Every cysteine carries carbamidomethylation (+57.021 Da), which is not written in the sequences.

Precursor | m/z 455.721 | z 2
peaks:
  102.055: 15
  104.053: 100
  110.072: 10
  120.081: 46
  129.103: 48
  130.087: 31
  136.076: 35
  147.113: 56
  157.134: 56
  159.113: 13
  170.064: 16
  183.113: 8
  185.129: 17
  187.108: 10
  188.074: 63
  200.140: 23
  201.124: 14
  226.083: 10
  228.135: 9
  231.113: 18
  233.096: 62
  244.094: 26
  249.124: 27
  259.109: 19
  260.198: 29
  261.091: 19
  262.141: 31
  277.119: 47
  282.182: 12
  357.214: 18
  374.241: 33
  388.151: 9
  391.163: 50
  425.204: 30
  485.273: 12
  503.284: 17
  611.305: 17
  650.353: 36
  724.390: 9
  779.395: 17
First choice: MEFENLK
How sure: 0.99
Not ruled out: none in contention
Monoisotopic mass: 909.4266 Da | Cleavages seen: 6 of 6 | Measured neutral mass: 909.427 Da | Residues whose order the peaks leave open: none
Peak identities: 102.055 imm E, 104.053 imm M, 120.081 imm F, 129.103 y1-H2O, 130.087 y1-NH3, 147.113 y1, 200.140 internal-NL-CO, 226.083 internal-EN-H2O, 228.135 internal-NL, 233.096 a2, 244.094 internal-EN, 249.124 internal-EF-CO, 259.109 internal-EF-H2O, 260.198 y2, 261.091 b2, 277.119 internal-EF, 357.214 y3-NH3, 374.241 y3, 391.163 internal-FEN, 485.273 y4-H2O, 503.284 y4, 650.353 y5, 779.395 y6

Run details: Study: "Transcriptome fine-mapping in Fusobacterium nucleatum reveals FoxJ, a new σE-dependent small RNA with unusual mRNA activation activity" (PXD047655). The analysed material came from Fusobacterium nucleatum subsp. nucleatum ATCC 23726. Protein digestion was performed with trypsin. Precursors were fragmented using HCD; instrument: Orbitrap Fusion.